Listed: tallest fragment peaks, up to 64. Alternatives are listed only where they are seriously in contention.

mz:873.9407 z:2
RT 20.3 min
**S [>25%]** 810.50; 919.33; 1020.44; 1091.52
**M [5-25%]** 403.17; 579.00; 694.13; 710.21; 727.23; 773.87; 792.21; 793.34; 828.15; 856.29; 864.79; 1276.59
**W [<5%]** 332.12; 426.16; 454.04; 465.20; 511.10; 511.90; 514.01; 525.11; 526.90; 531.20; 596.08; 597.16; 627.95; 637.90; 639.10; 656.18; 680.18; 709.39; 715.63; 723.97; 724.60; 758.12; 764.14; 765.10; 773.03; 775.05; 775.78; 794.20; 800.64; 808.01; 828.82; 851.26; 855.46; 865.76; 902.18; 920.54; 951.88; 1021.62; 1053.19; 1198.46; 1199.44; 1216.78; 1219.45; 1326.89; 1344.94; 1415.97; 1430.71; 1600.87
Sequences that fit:
1) ISVGNGQATPQYQAGQK	confident, 99%
Modifications: none | Molecular formula: C74H119N23O26 | Matched intensity: 70% | Bonds covered: 11 of 16 | Measured neutral mass: 1745.867 Da
Interpreted peaks: 919.33 -> y8; 810.50 -> b9-H2O; 1091.52 -> y10; 1020.44 -> y9; 773.87 -> y15²⁺; 1276.59 -> y12; 828.15 -> b9; 864.79 -> prec-H2O²⁺; 694.13 -> y6; 403.17 -> y4; 710.21 -> b8-NH3; 727.23 -> b8; 709.39 -> b8-H2O; 1600.87 -> b16; 1219.45 -> y11; 1199.44 -> b12-NH3; 656.18 -> b7; 531.20 -> y5; 332.12 -> y3; 511.10 -> b6-NH3; 1021.62 -> y9+i; 1198.46 -> b12-H2O

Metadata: The proteins had been digested by trypsin. MS2 spectra: CID, acquired on Orbitrap Fusion Lumos. The fragment scans are low resolution (about ±0.5 m/z).